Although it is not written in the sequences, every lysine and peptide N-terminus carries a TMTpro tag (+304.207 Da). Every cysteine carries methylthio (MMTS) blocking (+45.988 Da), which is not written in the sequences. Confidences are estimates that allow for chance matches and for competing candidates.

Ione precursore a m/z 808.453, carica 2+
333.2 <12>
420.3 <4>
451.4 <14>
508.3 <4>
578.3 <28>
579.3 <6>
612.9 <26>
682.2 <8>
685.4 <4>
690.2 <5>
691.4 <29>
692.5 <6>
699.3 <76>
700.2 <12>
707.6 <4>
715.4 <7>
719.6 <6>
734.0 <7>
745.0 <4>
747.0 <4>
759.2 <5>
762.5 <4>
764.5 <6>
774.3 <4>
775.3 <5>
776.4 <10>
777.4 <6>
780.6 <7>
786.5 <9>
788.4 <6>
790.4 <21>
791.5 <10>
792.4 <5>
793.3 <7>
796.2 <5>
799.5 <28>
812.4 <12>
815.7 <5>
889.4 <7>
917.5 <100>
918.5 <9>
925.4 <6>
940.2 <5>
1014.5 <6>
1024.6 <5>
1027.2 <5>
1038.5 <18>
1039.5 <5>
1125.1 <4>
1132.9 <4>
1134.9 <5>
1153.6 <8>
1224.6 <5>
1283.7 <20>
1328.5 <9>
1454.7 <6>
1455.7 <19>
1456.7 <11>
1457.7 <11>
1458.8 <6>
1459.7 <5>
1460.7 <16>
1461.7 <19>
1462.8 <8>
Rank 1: SADLLLPPGDTGR
Estimated confidence: secure, 99%
Other possibilities: none
PTMs: only the fixed ones
Elemental formula: C64[13C]7H119N17[15N]2O23
Theoretical neutral mass: 1614.8902 Da
Bonds covered: 8 of 12
Taxon: Homo sapiens
Precursor neutral mass: 1614.891 Da
Order not shown by the fragments: P8-D10, T11-R13
Peak assignments:
- 917.5: b6
- 699.3: y7
- 691.4: b4
- 799.5: p-H2O 2+
- 578.3: b3
- 612.9: y12 2+
- 1283.7: b10
- 1038.5: y10
- 812.4: y8
- 700.2: y7 isotope
- 333.2: y3
- 786.5: b5-H2O
- 918.5: b6 isotope
- 1153.6: y11
- 682.2: y7-NH3
- 1014.5: b7
- 579.3: b3 isotope
- 925.4: y9
- 692.5: b4 isotope
- 1224.6: y12
- 1039.5: y10 isotope

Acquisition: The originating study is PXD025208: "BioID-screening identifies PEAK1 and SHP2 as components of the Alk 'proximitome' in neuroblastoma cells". The sample is from Homo sapiens. Conditions of this sample: strain: neuroblastoma cell line expressing inducible ALK-BirA*; material: cells; extract: streptavidin pull-down of biotinylated proteins. Peptides were produced with trypsin as the protease. Fragment spectra were generated by CID and measured on Orbitrap Fusion Lumos. Fragment masses are of low resolution, good to about 0.5 m/z.